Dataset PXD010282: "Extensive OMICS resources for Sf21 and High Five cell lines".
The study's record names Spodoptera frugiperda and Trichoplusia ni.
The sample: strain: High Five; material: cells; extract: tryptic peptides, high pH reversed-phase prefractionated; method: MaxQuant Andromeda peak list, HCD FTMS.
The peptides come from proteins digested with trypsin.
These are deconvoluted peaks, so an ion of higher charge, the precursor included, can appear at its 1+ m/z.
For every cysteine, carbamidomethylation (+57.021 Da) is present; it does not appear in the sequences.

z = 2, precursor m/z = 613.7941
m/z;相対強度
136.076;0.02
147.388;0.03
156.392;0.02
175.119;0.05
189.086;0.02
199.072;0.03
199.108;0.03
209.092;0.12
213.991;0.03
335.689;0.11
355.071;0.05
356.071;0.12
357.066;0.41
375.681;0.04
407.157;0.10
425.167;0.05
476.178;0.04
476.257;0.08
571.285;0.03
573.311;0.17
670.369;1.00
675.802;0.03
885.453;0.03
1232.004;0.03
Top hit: EPDTNPPPGFR
Match confidence: confident, 99%
Could also be: none found
Modified residues: none
Precursor mass error: +0.7 ppm
Explained intensity: 62%
Bonds covered: 5 of 10
Observed mass: 1225.574 Da
Fragment annotation: {"175.119": "y1", "476.257": "y4", "573.311": "y5", "670.369": "y6", "335.689": "y6²⁺", "885.453": "y8", "209.092": "b2-H2O", "425.167": "b4-H2O", "199.108": "a2"}